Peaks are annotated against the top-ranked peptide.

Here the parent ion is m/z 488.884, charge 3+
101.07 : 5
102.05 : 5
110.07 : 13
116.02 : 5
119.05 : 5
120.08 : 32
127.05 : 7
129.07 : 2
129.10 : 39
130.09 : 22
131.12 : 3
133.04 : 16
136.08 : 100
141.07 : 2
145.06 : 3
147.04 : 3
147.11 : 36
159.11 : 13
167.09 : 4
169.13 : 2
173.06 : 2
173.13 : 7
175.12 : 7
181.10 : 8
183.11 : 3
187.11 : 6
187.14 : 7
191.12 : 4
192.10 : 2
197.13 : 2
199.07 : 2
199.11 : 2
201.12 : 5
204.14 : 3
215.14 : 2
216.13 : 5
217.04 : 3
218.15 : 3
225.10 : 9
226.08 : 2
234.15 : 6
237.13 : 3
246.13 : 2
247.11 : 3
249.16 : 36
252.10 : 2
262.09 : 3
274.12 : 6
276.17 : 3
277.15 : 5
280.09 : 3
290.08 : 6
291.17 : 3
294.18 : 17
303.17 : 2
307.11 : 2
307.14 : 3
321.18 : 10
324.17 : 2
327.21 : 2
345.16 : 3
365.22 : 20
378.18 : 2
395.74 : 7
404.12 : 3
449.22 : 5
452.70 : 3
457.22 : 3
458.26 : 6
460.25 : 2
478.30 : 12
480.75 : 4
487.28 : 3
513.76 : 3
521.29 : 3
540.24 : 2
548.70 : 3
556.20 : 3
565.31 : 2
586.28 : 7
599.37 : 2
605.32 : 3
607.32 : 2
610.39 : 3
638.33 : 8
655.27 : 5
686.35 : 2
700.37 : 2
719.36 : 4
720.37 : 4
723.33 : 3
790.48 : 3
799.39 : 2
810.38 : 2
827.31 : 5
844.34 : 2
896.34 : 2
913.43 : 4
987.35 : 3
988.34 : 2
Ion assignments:
ion	m/z
y1-H2O	129.10
y1	147.11
immonium F	120.08
y1-NH3	130.09
y3	365.22
y2	294.18
immonium C(cam)	133.04
a2	159.11
immonium H	110.07
y4	478.30
y5	638.33
b2	187.11
b7	827.31
b6	655.27
y2-NH3	277.15
immonium E	102.05
y3²⁺	183.11
int(C(cam)LA)	345.16
b8	987.35
y2-H2O	276.17
y6	810.38
b3	324.17
b5	540.24
Candidate peptides:
#1 VSHSEDD(cam)C(cam)LAFK (90%)
Mods: carbamidomethylation on D7 and carbamidomethylation on C8; Molecular formula: C61H93N17O23S; Calculated mass: 1463.6351 Da; Intensity explained: 40%; Bonds covered: 9 of 11; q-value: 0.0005; From protein: Complement C3 (C3, P01024); Protein positions: 1451-1462; Organism: Homo sapiens; Observed mass: 1463.630 Da; Order taken from the database: V1-S2, S4-E5

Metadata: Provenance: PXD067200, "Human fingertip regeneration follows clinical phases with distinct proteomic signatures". This one is from Homo sapiens. Sample conditions: material: wound fluid; clinical group: fingertip amputation wound; treatment: silicone finger cap. The peptides come from proteins digested with trypsin. Spectra were acquired on Q Exactive HF.